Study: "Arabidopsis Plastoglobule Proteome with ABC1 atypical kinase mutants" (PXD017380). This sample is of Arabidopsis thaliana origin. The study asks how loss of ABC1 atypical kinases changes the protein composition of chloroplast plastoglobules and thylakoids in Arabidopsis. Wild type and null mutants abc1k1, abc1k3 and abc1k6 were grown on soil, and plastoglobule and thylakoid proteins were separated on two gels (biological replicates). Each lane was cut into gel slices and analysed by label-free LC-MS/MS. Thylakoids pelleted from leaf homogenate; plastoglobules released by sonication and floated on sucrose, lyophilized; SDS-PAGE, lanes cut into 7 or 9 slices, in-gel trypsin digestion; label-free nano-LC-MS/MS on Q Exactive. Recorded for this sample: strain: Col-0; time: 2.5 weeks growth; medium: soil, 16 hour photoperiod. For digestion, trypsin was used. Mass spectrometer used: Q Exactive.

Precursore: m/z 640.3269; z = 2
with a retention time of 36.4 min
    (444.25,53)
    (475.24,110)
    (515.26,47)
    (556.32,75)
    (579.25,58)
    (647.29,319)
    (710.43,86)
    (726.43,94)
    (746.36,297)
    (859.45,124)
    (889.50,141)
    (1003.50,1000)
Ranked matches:
- YIGSLVGDFH[Oxidation]R (likely, 70%)
Neutral mass: 1278.639 Da
Ion assignments:
    (444.25,53) <n/a>
    (475.24,110) <y3>
    (515.26,47) <n/a>
    (556.32,75) <n/a>
    (579.25,58) <n/a>
    (647.29,319) <y5>
    (710.43,86) <n/a>
    (726.43,94) <n/a>
    (746.36,297) <y6>
    (859.45,124) <y7>
    (889.50,141) <n/a>
    (1003.50,1000) <y9>